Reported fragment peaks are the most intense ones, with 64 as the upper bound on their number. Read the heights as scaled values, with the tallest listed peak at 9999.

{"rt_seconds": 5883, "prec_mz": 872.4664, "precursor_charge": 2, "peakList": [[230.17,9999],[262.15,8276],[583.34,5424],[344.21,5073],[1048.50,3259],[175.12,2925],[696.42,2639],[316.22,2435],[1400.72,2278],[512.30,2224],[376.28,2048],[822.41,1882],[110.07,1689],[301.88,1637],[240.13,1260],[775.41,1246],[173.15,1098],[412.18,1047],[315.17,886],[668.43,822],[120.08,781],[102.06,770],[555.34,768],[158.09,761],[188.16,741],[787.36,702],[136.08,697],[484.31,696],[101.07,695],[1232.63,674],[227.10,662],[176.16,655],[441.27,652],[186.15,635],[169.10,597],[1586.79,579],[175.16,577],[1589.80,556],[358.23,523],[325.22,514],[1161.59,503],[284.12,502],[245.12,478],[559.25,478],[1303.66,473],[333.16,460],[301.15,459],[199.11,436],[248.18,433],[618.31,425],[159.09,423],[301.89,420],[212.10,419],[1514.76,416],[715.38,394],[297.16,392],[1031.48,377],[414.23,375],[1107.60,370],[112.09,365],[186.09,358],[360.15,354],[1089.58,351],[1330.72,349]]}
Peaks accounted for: Imm-Q (101.07) | Imm-E (102.06) | Imm-R-NH3 (112.09) | Imm-F (120.08) | y1-NH3 (158.09) | int PA (169.10) | y1 (175.12) | int GQ (186.09) | int PE-CO (199.11) | int PE (227.10) | intact tag (230.17) | int PAA (240.13) | y2-NH3 (245.12) | y2 (262.15) | int PEG (284.12) | a1 (316.22) | int GQF (333.16) | b1 (344.21) | y3-NH3 (360.15) | int PEGQ (412.18) | b2 (441.27) | a3 (484.31) | b3 (512.30) | a4 (555.34) | int PEGQF (559.25) | b4 (583.34) | a5 (668.43) | b5 (696.42) | y7 (822.41) | y9-NH3 (1031.48) | y9 (1048.50) | b9-H2O (1089.58) | b9 (1107.60) | y10 (1161.59) | y11 (1232.63) | y12 (1303.66) | y13 (1400.72)
Proposed sequence: (tmt)-NPAAIPEGQFIDSR (99%)
Formula: C74[13C]4H123N20[15N]O24
Calculated monoisotopic mass: 1742.9154 Da
Matched intensity: 76%
Neutral mass: 1742.918 Da
Cleavage: one end was not made by the enzyme

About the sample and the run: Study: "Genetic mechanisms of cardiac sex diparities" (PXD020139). Origin (species): Mus musculus. The digestion used trypsin. Run on Q Exactive HF, fragmented with HCD.